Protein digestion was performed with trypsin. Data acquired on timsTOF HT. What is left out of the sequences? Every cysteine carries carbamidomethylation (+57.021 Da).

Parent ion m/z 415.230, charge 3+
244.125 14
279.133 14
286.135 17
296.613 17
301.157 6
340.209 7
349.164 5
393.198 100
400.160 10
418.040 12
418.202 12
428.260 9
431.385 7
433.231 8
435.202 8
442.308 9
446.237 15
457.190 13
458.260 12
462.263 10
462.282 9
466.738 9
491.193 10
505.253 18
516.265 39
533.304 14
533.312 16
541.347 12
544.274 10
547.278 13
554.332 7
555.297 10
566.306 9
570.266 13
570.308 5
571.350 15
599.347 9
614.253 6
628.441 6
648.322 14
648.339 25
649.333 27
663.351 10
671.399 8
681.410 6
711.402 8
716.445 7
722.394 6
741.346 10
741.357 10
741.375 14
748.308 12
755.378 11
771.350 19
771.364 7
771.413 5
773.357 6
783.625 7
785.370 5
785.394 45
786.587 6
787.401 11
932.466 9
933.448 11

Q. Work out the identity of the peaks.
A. 462.263 [y4], 533.304 [y5 +A], 648.339 [y6 +D], 785.394 [y7 +H], 393.198 [y7++], 932.466 [y8 +F], 466.738 [y8++], 516.265 [y9++ +V], 400.160 [FHD internal]

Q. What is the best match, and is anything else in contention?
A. LVVFHDASLSR
Confidence: high

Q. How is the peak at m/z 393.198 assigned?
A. The peak at m/z 393.198 belongs to y7++, i.e. the last 7 residues (HDASLSR), charge 2+.

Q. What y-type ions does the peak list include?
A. y4, y5, y6, y7, y8 and y9.

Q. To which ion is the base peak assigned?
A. Peak m/z 393.198 -> y7++: the last 7 residues (HDASLSR), charge 2+.